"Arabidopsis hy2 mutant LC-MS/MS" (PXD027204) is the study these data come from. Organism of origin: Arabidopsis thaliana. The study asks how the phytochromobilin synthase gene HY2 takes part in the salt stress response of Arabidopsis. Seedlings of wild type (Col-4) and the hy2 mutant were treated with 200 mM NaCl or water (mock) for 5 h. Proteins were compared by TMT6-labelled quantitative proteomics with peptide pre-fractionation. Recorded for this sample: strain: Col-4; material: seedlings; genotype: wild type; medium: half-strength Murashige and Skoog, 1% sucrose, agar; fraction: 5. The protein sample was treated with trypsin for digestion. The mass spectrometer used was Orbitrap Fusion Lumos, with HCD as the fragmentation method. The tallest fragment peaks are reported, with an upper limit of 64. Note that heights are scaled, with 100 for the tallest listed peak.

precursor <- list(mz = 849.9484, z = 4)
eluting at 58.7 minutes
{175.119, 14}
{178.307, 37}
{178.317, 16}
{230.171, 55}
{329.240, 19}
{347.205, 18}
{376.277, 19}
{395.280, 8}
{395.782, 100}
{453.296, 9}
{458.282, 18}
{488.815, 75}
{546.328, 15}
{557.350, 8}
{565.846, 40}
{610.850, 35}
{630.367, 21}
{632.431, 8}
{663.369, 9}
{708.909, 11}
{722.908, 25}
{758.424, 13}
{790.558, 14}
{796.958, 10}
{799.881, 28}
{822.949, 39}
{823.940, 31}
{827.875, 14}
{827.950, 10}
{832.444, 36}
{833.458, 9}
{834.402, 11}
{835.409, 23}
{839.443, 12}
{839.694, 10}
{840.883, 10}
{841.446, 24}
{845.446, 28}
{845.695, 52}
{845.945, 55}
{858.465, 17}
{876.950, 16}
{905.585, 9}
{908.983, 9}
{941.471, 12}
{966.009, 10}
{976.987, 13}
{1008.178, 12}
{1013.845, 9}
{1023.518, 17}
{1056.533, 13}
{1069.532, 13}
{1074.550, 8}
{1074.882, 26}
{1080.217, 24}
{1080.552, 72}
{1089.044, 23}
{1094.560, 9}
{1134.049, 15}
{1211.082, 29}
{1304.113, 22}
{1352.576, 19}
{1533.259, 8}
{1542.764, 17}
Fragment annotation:
376.277	y1 +K(tmt)
790.558	y3 +GK(tmt)
395.782	y3++
905.585	y4 +D
453.296	y4++
488.815	y5++ +A
546.328	y6++ +D
610.850	y7++ +E
876.950	y12++
941.471	y13++ +E
976.987	y14++ +A
1069.532	y16++ +GQ
1134.049	y17++ +E
1023.518	y22+++
329.240	b1 +(tmt)-V
458.282	b2 +E
557.350	b3 +V
565.846	b6++ +TK(tmt)D
630.367	b7++ +E
722.908	b9++ +GQ
758.424	b10++ +A
822.949	b11++ +E
858.465	b12++ +A
908.983	b13++ +T
966.009	b14++ +N
1089.044	b16++ +MD
1211.082	b18++ +ED
1304.113	b20++ +AD
845.446	precursor-H2O++++
845.695	precursor-NH3++++
230.171	whole tag
845.945	precursor-NH3++++ isotope
Top candidate: (tmt)-VEVTK(tmt)DEGQAEATNMDEDADGK(tmt)K(tmt)
Match confidence: 0.99
Modified residues: a TMT 6/10/11-plex tag on the N-terminus, a TMT 6/10/11-plex tag on K5, a TMT 6/10/11-plex tag on K22 and a TMT 6/10/11-plex tag on K23
Chemical formula: C131[13C]16H242N32[15N]4O52S
Monoisotopic mass: 3395.7538 Da
Error: +3.2 ppm
Intensity explained: 60%
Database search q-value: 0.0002
Precursor neutral mass: 3395.764 Da